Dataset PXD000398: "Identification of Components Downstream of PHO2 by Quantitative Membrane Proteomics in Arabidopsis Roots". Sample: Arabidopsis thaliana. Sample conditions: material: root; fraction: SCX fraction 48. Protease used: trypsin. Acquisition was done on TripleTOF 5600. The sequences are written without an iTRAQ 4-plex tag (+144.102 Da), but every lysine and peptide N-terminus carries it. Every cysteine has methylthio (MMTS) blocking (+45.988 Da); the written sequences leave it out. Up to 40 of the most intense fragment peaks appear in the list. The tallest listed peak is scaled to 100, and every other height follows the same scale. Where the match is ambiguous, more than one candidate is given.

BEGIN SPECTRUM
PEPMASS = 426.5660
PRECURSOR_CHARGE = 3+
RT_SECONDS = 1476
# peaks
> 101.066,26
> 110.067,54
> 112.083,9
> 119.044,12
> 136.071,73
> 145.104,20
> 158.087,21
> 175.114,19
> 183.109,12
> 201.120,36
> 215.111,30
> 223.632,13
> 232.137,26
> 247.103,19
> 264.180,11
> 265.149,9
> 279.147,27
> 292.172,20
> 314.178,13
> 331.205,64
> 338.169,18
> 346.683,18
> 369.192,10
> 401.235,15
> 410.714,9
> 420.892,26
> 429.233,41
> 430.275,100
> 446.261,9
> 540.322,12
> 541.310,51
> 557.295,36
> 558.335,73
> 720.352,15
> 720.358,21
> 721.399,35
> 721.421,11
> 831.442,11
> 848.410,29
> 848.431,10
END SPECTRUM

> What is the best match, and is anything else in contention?
FHQYQVVGR, 0.99

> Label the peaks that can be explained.
y2-NH3 215.111
y2 232.137
a1 264.180
b3++ 279.147
b1 292.172
y3-NH3 314.178
y3 331.205
a2 401.235
parent-NH3+++ 420.892
b2 429.233
y4 430.275
y5-NH3 541.310
b3 557.295
y5 558.335
b4 720.358
y6 721.399
b5 848.410

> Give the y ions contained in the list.
y2, y3, y4, y5 and y6.

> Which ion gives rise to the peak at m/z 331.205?
The m/z 331.205 peak is y3, meaning the last 3 residues (VGR), charge 1+.